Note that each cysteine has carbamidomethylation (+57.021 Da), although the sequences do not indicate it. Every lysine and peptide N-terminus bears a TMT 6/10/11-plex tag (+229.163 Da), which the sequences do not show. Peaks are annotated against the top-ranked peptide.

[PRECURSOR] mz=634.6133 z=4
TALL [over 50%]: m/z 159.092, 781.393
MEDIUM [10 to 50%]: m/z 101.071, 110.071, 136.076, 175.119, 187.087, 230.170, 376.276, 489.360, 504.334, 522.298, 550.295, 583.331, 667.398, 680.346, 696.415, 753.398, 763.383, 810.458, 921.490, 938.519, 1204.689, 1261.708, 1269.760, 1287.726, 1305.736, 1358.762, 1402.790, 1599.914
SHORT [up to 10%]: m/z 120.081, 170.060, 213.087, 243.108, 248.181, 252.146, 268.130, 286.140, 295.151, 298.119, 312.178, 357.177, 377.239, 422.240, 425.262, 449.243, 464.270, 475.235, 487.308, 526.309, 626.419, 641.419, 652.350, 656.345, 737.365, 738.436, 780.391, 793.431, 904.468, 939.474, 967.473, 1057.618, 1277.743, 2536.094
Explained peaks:
376.276	y1+
504.334	y2+
667.398	y3+
738.436	y4+
1057.618	b5+
1204.689	b6+
1305.736	b7+
1402.790	b8+
487.308	y2-NH3+
1287.726	b7-H2O+
1277.743	a7+
422.240	internal-PPVQ
101.071	imm Q
110.071	imm H
120.081	imm F
136.076	imm Y
230.170	intact tag
Best match: HFGKEFTPPVQAAYQK 99%
Elemental formula: C111[13C]12H186N25[15N]3O29 | Precursor error: -0.5 ppm | Cleavages seen: 8 of 15 | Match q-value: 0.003 | Source protein: Hemoglobin subunit beta (HBB, P68871) | Order taken from the database: H1-E5, P9-A12

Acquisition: Sample source (organism): Homo sapiens. Experimental condition: material: esophageal biopsy; multiplexed: Barrett's esophagus, paired adjacent normal and non-Barrett's control biopsies. Proteins were digested with trypsin. The mass spectrometer was Q Exactive HF-X. Fragments with a clear isotope pattern were recalculated as singly charged ions.